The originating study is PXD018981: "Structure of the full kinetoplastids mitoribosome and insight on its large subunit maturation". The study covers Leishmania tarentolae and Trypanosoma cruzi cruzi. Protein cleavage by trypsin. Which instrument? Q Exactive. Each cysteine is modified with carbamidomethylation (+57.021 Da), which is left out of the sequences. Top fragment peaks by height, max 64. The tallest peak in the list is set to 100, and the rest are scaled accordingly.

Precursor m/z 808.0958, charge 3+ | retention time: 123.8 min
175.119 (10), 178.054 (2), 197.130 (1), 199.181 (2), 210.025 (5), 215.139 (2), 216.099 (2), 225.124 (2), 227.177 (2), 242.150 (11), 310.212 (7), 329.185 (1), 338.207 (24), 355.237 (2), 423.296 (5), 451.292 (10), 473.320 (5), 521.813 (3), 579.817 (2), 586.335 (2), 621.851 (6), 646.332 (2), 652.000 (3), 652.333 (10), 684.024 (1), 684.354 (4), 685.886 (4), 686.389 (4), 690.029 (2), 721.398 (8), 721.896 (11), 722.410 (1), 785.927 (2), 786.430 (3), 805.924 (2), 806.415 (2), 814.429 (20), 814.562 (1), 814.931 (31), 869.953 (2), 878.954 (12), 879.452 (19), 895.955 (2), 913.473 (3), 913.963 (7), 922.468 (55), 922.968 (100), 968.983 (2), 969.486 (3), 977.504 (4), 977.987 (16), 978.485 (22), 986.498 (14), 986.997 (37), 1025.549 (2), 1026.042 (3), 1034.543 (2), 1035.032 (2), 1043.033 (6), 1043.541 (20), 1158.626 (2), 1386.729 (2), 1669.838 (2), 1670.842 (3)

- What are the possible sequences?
  [-17.0265]-QLILQSEGEAQAEVNRAEGLKR
Confidence: 0.99

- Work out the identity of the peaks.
  175.119: y(1) | 197.130: a(2) | 199.181: int. LI-CO | 216.099: int. QS | 225.124: b(2) | 227.177: int. LI | 242.150: int. LQ | 310.212: a(3) | 329.185: int. LQS | 338.207: b(3) | 355.237: int. ILQ | 423.296: a(4) | 451.292: b(4) | 473.320: y(4) | 521.813: y(9)++ | 586.335: y(10)++ | 621.851: y(11)++ | 685.886: y(12)++ | 686.389: y(12)++ isotope | 721.398: y(13)++ | 721.896: y(13)++ isotope | 785.927: y(14)++ | 786.430: y(14)++ isotope | 805.924: y(15)-NH3++ | 814.429: y(15)++ | 814.931: y(15)++ isotope | 869.953: y(16)-H2O++ | 878.954: y(16)++ | 879.452: y(16)++ isotope | 913.473: y(17)-H2O++ | 913.963: y(17)-NH3++ | 922.468: y(17)++ | 922.968: y(17)++ isotope | 977.504: y(18)-H2O++ | 977.987: y(18)-NH3++ | 978.485: y(18)-NH3++ isotope | 986.498: y(18)++ | 1043.033: y(19)++

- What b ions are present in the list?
  b2, b3 and b4.

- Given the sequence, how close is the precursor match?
  Calculation gives m/z 808.0943, hence an error of +1.8 ppm.

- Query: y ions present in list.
  y1, y4, y9, y10, y11, y12, y13, y14, y15, y16, y17, y18 and y19.

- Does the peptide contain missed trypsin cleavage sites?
  The count is 2, after R16 and K21.